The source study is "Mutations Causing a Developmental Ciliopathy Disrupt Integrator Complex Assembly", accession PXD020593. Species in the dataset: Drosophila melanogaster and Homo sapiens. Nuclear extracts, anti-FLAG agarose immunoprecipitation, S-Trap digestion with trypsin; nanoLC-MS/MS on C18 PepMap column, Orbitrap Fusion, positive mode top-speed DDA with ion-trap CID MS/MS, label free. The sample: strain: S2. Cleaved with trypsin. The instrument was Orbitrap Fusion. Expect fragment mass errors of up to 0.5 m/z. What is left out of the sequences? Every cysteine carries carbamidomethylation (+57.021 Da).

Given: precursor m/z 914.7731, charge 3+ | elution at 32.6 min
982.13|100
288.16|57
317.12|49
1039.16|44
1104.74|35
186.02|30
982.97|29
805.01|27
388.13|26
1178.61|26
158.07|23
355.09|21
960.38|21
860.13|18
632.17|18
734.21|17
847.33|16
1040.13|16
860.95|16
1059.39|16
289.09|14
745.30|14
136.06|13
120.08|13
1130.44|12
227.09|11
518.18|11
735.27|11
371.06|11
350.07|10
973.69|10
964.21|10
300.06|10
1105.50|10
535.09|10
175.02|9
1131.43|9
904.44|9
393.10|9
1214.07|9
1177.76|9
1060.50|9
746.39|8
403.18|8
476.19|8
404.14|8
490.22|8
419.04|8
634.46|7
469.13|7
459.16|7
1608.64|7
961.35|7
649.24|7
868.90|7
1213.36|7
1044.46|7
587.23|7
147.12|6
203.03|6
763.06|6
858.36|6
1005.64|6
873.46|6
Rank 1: NAMAFMNPEQPLMHAVIISEDDIR
Conf.: 99%
Mods: none
Molecular formula: C118H188N32O37S3
Error: -0.0 ppm
Intensity explained: 60%
Backbone bonds with an ion: 18 of 23
From protein: Methyl-CpG binding domain protein-like, isoform C (MBD-like, A0A0B4KGZ0)
Location: 298-321
Species: Drosophila melanogaster
Fragment ions:
982.13|100 y17++
288.16|57 y2
317.12|49 b3
1039.16|44 y18++
1104.74|35 y19++
186.02|30 b2
982.97|29 ?
805.01|27 y14++
388.13|26 b4
1178.61|26 ?
158.07|23 a2 or y1-NH3
355.09|21 ?
960.38|21 y8
860.13|18 ?
632.17|18 ?
734.21|17 y6
847.33|16 y7
1040.13|16 ?
860.95|16 ?
1059.39|16 y9
289.09|14 ?
745.30|14 ?
136.06|13 ?
120.08|13 immonium F
1130.44|12 y10
227.09|11 ?
518.18|11 y4
735.27|11 ?
371.06|11 b4-NH3
350.07|10 ?
973.69|10 ?
964.21|10 ?
300.06|10 b3-NH3
1105.50|10 ?
535.09|10 b5
175.02|9 y1
1131.43|9 y10 isotope
904.44|9 ?
393.10|9 ?
1214.07|9 y21++
1177.76|9 ?
1060.50|9 y9 isotope
746.39|8 ?
403.18|8 y3
476.19|8 ?
404.14|8 ?
490.22|8 ?
419.04|8 ?
634.46|7 y11++
469.13|7 ?
459.16|7 ?
1608.64|7 y14
961.35|7 y8 isotope
649.24|7 ?
868.90|7 y15++
1213.36|7 ?
1044.46|7 ?
587.23|7 ?
147.12|6 ?
203.03|6 ?
763.06|6 ?
858.36|6 ?
1005.64|6 ?
873.46|6 ?